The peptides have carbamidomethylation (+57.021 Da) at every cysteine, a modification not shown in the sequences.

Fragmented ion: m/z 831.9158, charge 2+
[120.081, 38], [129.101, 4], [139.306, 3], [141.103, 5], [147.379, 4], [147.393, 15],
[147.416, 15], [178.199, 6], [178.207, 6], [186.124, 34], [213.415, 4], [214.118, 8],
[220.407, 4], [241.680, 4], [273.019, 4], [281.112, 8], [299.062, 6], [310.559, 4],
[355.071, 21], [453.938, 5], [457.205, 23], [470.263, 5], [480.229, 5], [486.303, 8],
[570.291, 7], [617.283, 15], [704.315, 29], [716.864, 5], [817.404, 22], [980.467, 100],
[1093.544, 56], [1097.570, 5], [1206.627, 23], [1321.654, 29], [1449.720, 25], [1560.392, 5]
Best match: NVQDLIYISHSMSR 0.99
Modified residues: none | Formula: C71H115N21O23S | Matched intensity: 68% | Backbone bonds with an ion: 9 of 13 | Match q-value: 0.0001 | From protein: Uncharacterized protein LOC113495594 (LOC113495594, A0A7E5VPG3) | Location: 126-139 | Taxon: Trichoplusia ni | Neutral mass: 1661.817 Da | Order not fixed by the main ion series: N1-V2, S11-R14
What each peak is: 980.467 y8, 1093.544 y9, 186.124 a2, 704.315 y6, 1321.654 y11, 1449.720 y12, 457.205 b4, 1206.627 y10, 817.404 y7, 617.283 y5, 214.118 b2, 570.291 b5, 480.229 y4, 470.263 int. QDLI

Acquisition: Organisms in this study: Spodoptera frugiperda and Trichoplusia ni. Conditions of this sample: strain: High Five; material: cells; extract: tryptic peptides, high pH reversed-phase prefractionated; method: MaxQuant Andromeda peak list, HCD FTMS. Protease used: trypsin. Fragment peaks have been charge-reduced to 1+ wherever their charge could be determined.